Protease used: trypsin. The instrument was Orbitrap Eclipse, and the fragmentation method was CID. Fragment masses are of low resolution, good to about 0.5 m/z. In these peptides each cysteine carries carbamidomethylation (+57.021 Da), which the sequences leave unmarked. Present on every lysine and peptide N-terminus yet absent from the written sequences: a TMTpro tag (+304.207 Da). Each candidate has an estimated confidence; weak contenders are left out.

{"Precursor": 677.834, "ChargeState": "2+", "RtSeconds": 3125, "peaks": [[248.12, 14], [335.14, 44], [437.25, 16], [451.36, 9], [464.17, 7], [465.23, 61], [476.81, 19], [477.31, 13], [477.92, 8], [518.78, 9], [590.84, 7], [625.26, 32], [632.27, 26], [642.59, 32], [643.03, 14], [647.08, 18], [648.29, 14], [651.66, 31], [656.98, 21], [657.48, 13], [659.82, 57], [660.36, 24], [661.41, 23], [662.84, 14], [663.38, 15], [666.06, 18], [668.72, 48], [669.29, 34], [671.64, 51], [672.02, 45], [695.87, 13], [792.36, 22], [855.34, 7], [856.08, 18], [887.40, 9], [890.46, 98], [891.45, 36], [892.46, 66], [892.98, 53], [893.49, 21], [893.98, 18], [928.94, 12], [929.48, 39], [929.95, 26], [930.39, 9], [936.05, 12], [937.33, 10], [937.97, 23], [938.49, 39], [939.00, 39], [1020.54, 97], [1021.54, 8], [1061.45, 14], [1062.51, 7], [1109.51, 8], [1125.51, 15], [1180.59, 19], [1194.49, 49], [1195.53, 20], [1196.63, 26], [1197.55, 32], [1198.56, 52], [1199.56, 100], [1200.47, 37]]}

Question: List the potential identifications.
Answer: CPVMVECR, probability 0.99

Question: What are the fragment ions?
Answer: 335.14 is y(2), 437.25 is a(1), 464.17 is y(3), 465.23 is b(1), 668.72 is prec-H2O++, 792.36 is b(4), 890.46 is y(7), 1020.54 is b(6), 1021.54 is b(6) isotope, 1180.59 is b(7)

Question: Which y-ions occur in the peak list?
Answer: y2, y3 and y7.

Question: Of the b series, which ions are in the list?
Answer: b1, b4, b6 and b7.

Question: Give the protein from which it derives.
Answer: Transcriptional regulator WhiB (whiB, A0A291QEG5), residues 49 to 56.